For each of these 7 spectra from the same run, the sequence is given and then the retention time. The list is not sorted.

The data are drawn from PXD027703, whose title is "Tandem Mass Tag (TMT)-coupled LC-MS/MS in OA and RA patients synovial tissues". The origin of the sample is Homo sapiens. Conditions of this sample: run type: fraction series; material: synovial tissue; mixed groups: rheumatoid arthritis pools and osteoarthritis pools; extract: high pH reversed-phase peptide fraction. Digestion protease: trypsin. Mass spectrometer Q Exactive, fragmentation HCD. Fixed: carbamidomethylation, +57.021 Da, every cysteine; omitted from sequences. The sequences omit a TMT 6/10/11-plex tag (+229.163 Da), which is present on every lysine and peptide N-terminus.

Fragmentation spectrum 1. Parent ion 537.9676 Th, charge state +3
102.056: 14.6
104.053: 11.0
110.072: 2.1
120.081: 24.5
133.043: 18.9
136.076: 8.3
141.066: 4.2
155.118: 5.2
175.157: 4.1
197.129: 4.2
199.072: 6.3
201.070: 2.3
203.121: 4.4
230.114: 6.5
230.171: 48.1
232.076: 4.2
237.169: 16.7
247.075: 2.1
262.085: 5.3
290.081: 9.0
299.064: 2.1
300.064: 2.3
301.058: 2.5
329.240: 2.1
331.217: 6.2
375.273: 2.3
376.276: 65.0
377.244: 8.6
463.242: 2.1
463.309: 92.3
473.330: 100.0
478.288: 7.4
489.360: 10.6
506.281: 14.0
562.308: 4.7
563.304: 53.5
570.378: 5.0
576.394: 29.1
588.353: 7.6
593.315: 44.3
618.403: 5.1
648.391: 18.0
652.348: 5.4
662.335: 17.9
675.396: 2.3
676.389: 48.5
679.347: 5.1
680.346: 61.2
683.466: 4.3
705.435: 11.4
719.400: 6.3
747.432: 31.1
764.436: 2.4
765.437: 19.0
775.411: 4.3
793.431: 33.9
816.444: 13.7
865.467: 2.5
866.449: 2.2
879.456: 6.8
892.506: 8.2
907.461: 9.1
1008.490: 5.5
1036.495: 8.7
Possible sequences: {"FEGIACEISK": 0.99}
Labelled peaks: 102.056 = E immonium, 120.081 = F immonium, 133.043 = C(cam) immonium, 230.171 = cleaved tag, 232.076 = int. AC, 262.085 = int. CE-CO, 290.081 = int. CE, 376.276 = y1, 463.309 = y2, 478.288 = a2, 506.281 = b2, 563.304 = b3, 576.394 = y3, 648.391 = a4, 676.389 = b4, 705.435 = y4, 747.432 = b5, 865.467 = y5, 907.461 = b6, 1036.495 = b7
RT: 40.1 min

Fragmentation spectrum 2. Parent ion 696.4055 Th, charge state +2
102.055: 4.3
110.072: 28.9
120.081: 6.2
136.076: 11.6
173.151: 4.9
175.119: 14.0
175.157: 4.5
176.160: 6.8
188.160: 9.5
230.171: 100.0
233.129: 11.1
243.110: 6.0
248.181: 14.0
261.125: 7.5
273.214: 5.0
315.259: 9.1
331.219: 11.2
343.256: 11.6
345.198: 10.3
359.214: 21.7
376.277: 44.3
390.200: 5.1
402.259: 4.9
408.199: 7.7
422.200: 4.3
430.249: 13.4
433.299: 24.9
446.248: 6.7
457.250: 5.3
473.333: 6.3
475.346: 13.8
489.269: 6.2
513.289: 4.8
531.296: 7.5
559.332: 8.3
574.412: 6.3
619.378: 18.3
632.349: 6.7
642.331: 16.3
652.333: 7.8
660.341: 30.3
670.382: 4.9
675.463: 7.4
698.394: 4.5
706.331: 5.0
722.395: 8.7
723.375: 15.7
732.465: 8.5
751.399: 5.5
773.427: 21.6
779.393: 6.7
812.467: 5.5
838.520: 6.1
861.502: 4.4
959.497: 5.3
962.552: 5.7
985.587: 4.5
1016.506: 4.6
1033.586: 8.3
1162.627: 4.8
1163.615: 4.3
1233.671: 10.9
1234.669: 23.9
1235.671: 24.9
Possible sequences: {"EATELWGK": 0.99}
Labelled peaks: 102.055 = E immonium, 230.171 = cleaved tag, 331.219 = a1, 359.214 = b1, 376.277 = y1, 402.259 = a2, 430.249 = b2, 433.299 = y2, 513.289 = b3-H2O, 531.296 = b3, 619.378 = y3, 632.349 = a4, 642.331 = b4-H2O, 660.341 = b4, 732.465 = y4, 773.427 = b5, 861.502 = y5, 959.497 = b6, 962.552 = y6, 1033.586 = y7
RT: 34.8 min

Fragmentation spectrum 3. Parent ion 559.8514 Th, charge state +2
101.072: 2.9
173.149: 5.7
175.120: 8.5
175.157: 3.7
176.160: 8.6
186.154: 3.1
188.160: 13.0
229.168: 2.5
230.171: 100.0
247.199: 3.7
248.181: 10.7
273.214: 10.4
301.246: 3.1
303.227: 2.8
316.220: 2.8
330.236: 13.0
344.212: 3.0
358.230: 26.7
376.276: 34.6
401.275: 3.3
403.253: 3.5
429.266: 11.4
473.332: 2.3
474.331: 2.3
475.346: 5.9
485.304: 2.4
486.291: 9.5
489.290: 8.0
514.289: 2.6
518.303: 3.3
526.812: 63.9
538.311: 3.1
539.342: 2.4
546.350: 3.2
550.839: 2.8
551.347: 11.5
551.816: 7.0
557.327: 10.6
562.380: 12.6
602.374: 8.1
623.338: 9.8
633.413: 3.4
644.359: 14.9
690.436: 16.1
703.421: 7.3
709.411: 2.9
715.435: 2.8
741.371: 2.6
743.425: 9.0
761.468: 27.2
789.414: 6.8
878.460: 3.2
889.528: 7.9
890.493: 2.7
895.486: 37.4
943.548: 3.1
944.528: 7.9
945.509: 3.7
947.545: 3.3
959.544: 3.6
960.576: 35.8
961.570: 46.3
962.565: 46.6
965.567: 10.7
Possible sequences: {"QAGASVK": 0.99}
Labelled peaks: 101.072 = Q immonium, 230.171 = cleaved tag, 330.236 = a1, 358.230 = b1, 376.276 = y1, 401.275 = a2, 429.266 = b2, 475.346 = y2, 486.291 = b3, 550.839 = p-H2O^2+, 551.347 = p-NH3^2+, 557.327 = b4, 562.380 = y3, 633.413 = y4, 644.359 = b5, 690.436 = y5, 715.435 = a6, 743.425 = b6, 761.468 = y6
RT: 14.5 min

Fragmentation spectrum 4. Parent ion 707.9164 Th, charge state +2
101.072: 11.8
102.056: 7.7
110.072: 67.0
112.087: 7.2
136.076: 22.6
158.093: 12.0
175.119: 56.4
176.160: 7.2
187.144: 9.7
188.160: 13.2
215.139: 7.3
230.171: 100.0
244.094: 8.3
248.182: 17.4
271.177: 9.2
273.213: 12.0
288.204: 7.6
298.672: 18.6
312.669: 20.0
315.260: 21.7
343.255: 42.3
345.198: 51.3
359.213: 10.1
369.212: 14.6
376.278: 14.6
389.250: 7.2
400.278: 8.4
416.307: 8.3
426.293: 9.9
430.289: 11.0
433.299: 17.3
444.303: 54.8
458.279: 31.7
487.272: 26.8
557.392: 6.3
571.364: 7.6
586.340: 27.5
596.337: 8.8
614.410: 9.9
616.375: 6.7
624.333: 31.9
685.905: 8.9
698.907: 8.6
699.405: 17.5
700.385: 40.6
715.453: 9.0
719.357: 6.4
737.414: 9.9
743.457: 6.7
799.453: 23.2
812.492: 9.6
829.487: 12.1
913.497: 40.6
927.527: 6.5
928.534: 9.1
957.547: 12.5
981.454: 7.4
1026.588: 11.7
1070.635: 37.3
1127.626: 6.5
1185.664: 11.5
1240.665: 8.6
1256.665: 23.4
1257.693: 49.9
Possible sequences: {"DLQNVNITLR": 0.99}
Labelled peaks: 101.072 = Q immonium, 112.087 = R-NH3 immonium, 158.093 = y1-NH3, 175.119 = y1, 230.171 = cleaved tag, 271.177 = y2-NH3, 288.204 = y2, 345.198 = b1, 389.250 = y3, 430.289 = a2, 458.279 = b2, 586.340 = b3, 616.375 = y5, 698.907 = p-H2O^2+, 699.405 = p-NH3^2+, 700.385 = b4, 715.453 = y6, 799.453 = b5, 829.487 = y7, 913.497 = b6, 957.547 = y8, 1026.588 = b7, 1070.635 = y9, 1127.626 = b8
RT: 34.5 min

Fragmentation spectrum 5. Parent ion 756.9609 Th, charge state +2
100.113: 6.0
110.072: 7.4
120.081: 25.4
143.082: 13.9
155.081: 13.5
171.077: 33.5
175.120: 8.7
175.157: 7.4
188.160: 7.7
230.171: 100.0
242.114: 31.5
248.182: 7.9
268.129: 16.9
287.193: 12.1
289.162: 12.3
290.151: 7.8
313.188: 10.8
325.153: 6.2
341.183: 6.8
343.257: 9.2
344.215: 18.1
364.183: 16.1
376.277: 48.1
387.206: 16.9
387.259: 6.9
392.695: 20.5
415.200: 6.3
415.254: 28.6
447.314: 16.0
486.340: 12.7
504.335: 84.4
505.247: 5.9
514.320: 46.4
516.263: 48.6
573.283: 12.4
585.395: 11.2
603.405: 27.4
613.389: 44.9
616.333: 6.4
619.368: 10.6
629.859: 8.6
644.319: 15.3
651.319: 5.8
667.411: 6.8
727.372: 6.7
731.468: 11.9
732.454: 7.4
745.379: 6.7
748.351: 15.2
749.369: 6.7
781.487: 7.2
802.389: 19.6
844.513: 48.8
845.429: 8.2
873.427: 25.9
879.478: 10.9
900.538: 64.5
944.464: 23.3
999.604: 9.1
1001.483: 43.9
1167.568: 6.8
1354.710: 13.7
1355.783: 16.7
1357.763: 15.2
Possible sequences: {"GQVVPALNEK": 0.99}
Labelled peaks: 230.171 = cleaved tag, 287.193 = b1, 376.277 = y1, 387.259 = a2, 415.254 = b2, 514.320 = b3, 585.395 = a4, 613.389 = b4, 619.368 = y3, 732.454 = y4, 781.487 = b6, 900.538 = y6, 999.604 = y7
RT: 29.2 min

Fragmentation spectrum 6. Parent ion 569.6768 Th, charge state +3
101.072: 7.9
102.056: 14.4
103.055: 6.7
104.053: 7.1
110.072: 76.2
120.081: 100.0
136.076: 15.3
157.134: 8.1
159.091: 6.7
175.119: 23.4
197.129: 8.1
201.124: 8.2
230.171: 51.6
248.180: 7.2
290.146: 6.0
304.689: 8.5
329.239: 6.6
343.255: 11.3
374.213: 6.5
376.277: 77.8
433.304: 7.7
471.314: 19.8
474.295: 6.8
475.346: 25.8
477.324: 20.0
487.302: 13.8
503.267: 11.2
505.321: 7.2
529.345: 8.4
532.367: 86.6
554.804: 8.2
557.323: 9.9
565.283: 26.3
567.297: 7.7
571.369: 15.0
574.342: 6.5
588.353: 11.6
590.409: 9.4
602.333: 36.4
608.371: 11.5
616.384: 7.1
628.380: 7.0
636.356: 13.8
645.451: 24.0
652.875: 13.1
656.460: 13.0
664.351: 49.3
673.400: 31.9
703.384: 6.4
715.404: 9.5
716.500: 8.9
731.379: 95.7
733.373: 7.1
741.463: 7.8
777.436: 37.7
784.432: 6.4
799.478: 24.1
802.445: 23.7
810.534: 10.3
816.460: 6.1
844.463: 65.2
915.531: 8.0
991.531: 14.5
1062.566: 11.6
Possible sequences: {"ESGVELFAIGVK": 0.99}
Labelled peaks: 102.056 = E immonium, 120.081 = F immonium, 230.171 = cleaved tag, 376.277 = y1, 475.346 = y2, 503.267 = b3, 532.367 = y3, 574.342 = a4, 602.333 = b4, 645.451 = y4, 703.384 = a5, 731.379 = b5, 844.463 = b6, 991.531 = b7, 1062.566 = b8
RT: 48.3 min

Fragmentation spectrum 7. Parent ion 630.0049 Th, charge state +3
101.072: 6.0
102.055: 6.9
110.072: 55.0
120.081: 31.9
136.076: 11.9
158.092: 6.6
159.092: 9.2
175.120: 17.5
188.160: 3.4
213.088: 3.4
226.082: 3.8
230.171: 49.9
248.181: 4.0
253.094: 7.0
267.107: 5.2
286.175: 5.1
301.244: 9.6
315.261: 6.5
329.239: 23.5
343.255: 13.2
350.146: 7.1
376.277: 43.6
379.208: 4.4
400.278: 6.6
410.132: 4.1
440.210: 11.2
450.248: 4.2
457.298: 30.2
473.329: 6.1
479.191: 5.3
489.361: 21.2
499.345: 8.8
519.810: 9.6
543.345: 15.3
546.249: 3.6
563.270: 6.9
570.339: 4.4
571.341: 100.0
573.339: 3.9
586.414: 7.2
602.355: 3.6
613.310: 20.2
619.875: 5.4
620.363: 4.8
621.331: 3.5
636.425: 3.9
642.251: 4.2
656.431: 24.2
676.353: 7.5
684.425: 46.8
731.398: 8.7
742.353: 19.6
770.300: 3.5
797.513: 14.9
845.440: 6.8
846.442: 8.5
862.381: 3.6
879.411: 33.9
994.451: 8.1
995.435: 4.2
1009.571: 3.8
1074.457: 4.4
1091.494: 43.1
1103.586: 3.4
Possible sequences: {"VQNLLPDHEYQFR": 0.99}
Labelled peaks: 101.072 = Q immonium, 102.055 = E immonium, 110.072 = H immonium, 120.081 = F immonium, 136.076 = Y immonium, 158.092 = y1-NH3, 175.120 = y1, 213.088 = int. PD, 230.171 = cleaved tag, 253.094 = int. DH, 267.107 = int. HE, 301.244 = a1, 329.239 = b1, 350.146 = int. PDH, 440.210 = y6^2+, 450.248 = y3, 457.298 = b2, 479.191 = int. PDHE, 543.345 = a3, 546.249 = y8^2+, 571.341 = b3, 613.310 = y4, 642.251 = int. PDHEY, 656.431 = a4, 684.425 = b4, 742.353 = y5, 797.513 = b5, 862.381 = y6-NH3, 879.411 = y6, 1074.457 = y8-NH3, 1091.494 = y8
Probable second peptide in the scan: VMAAENIPENPLK/3 at m/z 628.69, with 376.277 = y1, 489.361 = y2, 586.414 = y3, 602.355 = b4, 731.398 = b5, 845.440 = b6
RT: 38.6 min